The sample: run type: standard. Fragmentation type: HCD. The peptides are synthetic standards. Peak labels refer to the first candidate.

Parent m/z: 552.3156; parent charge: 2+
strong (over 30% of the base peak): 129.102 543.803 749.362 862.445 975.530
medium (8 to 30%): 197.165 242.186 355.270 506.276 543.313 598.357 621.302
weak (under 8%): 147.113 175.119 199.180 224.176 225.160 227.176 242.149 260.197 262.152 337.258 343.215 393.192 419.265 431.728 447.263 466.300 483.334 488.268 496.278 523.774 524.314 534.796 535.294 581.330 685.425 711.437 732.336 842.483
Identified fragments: y7 at 862.45, parent-NH3^2+ at 543.80, y8 at 975.53, y6 at 749.36, y5 at 621.30, y4 at 506.28, b2 at 242.19, parent-H2O^2+ at 543.31, b5 at 598.36, b3 at 355.27, y3 at 393.19, y1 at 175.12, b2-NH3 at 225.16, y7^2+ at 431.73, b4-NH3 at 466.30, b7 at 842.48, b3-H2O at 337.26, internal LL at 227.18, y2 at 262.15, y8^2+ at 488.27, b2-H2O at 224.18, b6 at 711.44, b4 at 483.33, internal LL-CO at 199.18, y6-NH3 at 732.34, b5-NH3 at 581.33, internal LQ at 242.15
Call: KLLQDIMSR 99%
Mods: none
Chemical formula: C47H86N14O14S
Calculated monoisotopic mass: 1102.6169 Da
Precursor mass error: -0.2 ppm
Bond coverage: 8 of 8